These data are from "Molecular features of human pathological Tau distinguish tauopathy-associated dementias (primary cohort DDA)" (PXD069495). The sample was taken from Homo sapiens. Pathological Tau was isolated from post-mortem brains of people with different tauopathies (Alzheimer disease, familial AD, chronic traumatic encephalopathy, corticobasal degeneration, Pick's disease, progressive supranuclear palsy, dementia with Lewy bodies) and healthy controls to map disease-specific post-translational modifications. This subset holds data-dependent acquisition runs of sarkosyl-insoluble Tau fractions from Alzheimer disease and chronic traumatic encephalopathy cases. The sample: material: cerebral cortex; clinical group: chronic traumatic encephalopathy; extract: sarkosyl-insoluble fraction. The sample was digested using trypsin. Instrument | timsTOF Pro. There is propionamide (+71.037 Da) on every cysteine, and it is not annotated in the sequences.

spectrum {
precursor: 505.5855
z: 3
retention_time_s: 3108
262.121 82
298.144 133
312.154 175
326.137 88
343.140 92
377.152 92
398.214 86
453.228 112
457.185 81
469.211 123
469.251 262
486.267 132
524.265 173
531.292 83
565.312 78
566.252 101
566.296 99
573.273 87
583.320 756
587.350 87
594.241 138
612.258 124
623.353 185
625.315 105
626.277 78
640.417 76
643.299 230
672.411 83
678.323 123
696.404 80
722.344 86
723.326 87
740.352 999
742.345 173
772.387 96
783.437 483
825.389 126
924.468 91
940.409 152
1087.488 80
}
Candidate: NFDLTAIPCANHK, probability 99%
Mods: only the fixed ones; Chemical formula: C66H103N19O20S; Precursor error: -0.1 ppm; Bonds covered: 7 of 12; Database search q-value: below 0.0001; From protein: Acetyl-CoA carboxylase 1 (ACACA, Q13085); Precursor neutral mass: 1513.735 Da
What each peak is: 740.352 -> y6, 469.251 -> y4, 643.299 -> y5, 377.152 -> b3, 924.468 -> y8, 723.326 -> y6-NH3, 573.273 -> b5-H2O, 398.214 -> y3, 262.121 -> b2, 457.185 -> int(PCAN), 626.277 -> y5-NH3